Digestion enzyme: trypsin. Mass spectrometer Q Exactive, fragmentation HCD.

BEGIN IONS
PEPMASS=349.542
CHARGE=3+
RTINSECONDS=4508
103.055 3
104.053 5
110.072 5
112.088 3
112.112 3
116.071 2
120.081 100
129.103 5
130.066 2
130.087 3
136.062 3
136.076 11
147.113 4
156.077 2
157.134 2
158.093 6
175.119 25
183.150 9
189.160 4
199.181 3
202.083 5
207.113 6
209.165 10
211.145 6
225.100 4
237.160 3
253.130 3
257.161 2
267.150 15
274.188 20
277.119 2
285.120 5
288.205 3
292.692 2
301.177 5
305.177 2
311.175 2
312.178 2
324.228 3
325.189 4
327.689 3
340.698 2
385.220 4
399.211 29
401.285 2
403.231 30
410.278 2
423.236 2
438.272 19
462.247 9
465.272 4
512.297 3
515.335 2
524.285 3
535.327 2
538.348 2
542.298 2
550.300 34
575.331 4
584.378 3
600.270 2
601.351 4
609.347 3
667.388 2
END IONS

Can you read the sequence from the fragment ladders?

Charge 3+ and m/z 349.542 put the neutral mass of the precursor at 1045.604 Da.

y-ion ladder, read starting at the C-terminus, from H2O plus a proton (19.018):
y1 175.119: +156.101 = R
y2 312.178: +137.059 = H
y3 399.211: +87.033 = S
y4 512.297: +113.086 = L/I
y5 609.347: +97.050 = P
How far from the last y ion to MH+? 437.26 = a gap (residues unknown)

b ladder as read from the N-terminus, with a proton (1.007) as the base:
b2 211.145: +210.138 = a gap consistent with L/I + P
b3 324.228: +113.083 = L/I
b4 438.272: +114.044 = N
b5 535.327: +97.055 = P

Sequence with mass gaps: [gap 210.138]LNPLSHR. L stands for leucine or isoleucine, which have the same mass.

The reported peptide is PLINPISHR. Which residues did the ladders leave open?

- PL: calculated 210.137, observed 210.138
Peptide mass: 1045.603 Da (calculated).

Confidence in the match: very strong, 99%
Assignments:
mz,ion
175.12,y1
312.18,y2
399.21,y3
512.30,y4
609.35,y5
305.18,y5^2+
211.15,b2
324.23,b3
438.27,b4
535.33,b5
158.09,y1-NH3
183.15,a2
410.28,a4
325.19,int INP
110.07,Imm-H
112.09,Imm-R-NH3